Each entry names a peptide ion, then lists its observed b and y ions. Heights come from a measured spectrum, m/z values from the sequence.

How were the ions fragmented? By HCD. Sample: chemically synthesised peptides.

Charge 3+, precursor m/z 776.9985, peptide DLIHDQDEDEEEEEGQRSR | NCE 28
(175.119;1.3)(y1) (229.118;29.1)(b2) (302.170;6.6)(y5^2+) (342.202;5.5)(b3) (366.691;7.1)(y6^2+) (431.212;6.1)(y7^2+) (479.261;16.7)(b4) (495.734;5.0)(y8^2+)
(560.255;7.4)(y9^2+) (594.288;9.3)(b5) (624.776;23.6)(y10^2+) (682.290;4.4)(y11^2+) (722.347;4.2)(b6) (746.811;21.2)(y12^2+) (804.324;12.0)(y13^2+) (837.374;5.3)(b7)
(868.354;28.0)(y14^2+) (925.867;100.0)(y15^2+) (994.397;95.6)(y16^2+) (1050.939;12.1)(y17^2+) (1081.443;5.9)(b9)

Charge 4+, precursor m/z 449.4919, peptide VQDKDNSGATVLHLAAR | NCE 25
(175.119;14.7)(y1) (228.134;18.3)(b2) (284.172;23.1)(y5^2+) (317.193;12.7)(y3) (340.714;12.9)(y6^2+) (350.667;4.1)(b6^2+) (430.277;29.8)(y4) (440.772;16.0)(y8^2+)
(476.290;10.1)(y9^2+) (484.935;10.9)(y14^3+) (504.801;25.0)(y10^2+) (517.271;7.1)(b15^3+) (523.278;100.0)(y15^3+) (548.317;13.0)(y11^2+) (558.270;4.6)(b11^2+) (565.964;50.8)(y16^3+)
(567.336;28.4)(y5) (662.852;16.8)(y13^2+) (680.420;18.3)(y6) (784.413;4.4)(y15^2+)

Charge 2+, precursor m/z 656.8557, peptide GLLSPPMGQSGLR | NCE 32
(171.113;8.6)(b2) (175.119;1.9)(y1) (284.197;11.9)(b3) (345.224;0.9)(y3) (371.229;8.7)(b4) (423.219;13.6)(y8^2+) (432.257;1.8)(y4) (468.282;1.0)(b5)
(471.745;100.0)(y9^2+) (515.261;4.5)(y10^2+) (560.315;0.6)(y5) (617.337;5.8)(y6) (696.375;0.6)(b7) (748.377;5.3)(y7) (845.430;31.4)(y8) (942.483;61.5)(y9)
(1029.515;20.1)(y10) (1142.599;2.3)(y11)

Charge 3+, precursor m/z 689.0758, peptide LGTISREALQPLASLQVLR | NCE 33
(171.113;8.0)(b2) (175.119;10.6)(y1) (272.160;9.7)(b3) (288.203;4.8)(y2) (314.711;0.5)(y5^2+) (379.214;1.5)(b7^2+) (385.245;1.0)(b4) (387.271;7.5)(y3)
(414.732;7.7)(b8^2+) (471.274;7.5)(b9^2+) (472.277;1.2)(b5) (498.814;34.9)(y9^2+) (515.330;16.9)(y4) (535.304;11.3)(b10^2+) (562.843;0.4)(y10^2+) (583.830;6.7)(b11^2+)
(628.414;12.4)(y5) (675.891;1.0)(b13^2+) (715.446;44.5)(y6) (757.420;3.3)(b7) (786.483;75.0)(y7) (797.475;1.1)(y14^2+) (828.457;24.4)(b8) (840.991;6.8)(y15^2+)
(889.512;1.2)(b17^2+) (897.533;4.3)(y16^2+) (899.567;17.8)(y8) (941.541;36.0)(b9) (948.057;3.2)(y17^2+) (976.568;6.3)(y18^2+) (996.620;100.0)(y9) (1069.600;48.6)(b10)
(1124.679;3.1)(y10) (1279.737;0.6)(b12)

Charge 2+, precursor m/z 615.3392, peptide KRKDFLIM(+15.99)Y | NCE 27
(182.081;19.8)(y1) (329.117;63.9)(y2) (394.742;9.2)(b6^2+) (413.298;4.9)(b3) (442.201;14.6)(y3) (451.285;52.9)(b7^2+) (524.802;100.0)(b8^2+) (528.325;18.6)(b4)
(675.394;7.9)(b5) (788.478;36.4)(b6) (901.562;97.4)(b7)

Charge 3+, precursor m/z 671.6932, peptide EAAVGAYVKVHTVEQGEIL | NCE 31
(132.102;93.8)(y1) (201.087;32.5)(b2) (245.186;69.0)(y2) (272.124;62.7)(b3) (371.193;24.4)(b4) (428.214;6.5)(b5) (613.830;7.1)(b12^2+) (727.886;19.8)(b14^2+)
(761.383;8.4)(b8) (791.915;16.5)(b15^2+) (820.426;33.3)(b16^2+) (871.478;22.6)(y16^2+) (884.947;100.0)(b17^2+) (941.489;7.1)(b18^2+) (988.546;15.7)(b10) (1125.605;5.6)(b11)

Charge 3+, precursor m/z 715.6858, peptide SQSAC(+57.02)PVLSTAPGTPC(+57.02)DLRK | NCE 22
(147.113;2.2)(y1) (216.098;59.7)(b2) (303.130;10.2)(b3) (374.167;4.9)(b4) (394.708;2.0)(y6^2+) (416.298;2.6)(y3) (522.269;14.5)(y9^2+) (534.198;10.8)(b5)
(608.311;1.9)(y11^2+) (651.827;5.9)(y12^2+) (708.369;5.4)(y13^2+) (730.319;2.2)(b7) (757.903;2.7)(y14^2+) (788.408;5.5)(y6) (806.430;60.1)(y15^2+) (843.403;2.3)(b8)
(886.445;37.0)(y16^2+) (921.964;23.3)(y17^2+) (965.480;100.0)(y18^2+) (1043.530;13.6)(y9)

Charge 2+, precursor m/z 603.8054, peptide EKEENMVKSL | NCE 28
(132.102;14.4)(y1) (219.134;93.4)(y2) (258.145;9.9)(b2) (347.229;100.0)(y3) (381.160;1.4)(b6^2+) (387.187;24.9)(b3) (446.297;25.0)(y4) (494.742;5.5)(b8^2+)
(516.230;9.8)(b4) (538.258;52.2)(b9^2+) (539.284;35.1)(y9^2+) (577.338;13.4)(y5) (630.273;7.5)(b5) (691.381;24.4)(y6) (761.313;18.9)(b6) (820.423;29.4)(y7)
(860.382;58.3)(b7) (949.466;75.5)(y8) (988.477;34.7)(b8) (1075.509;5.4)(b9)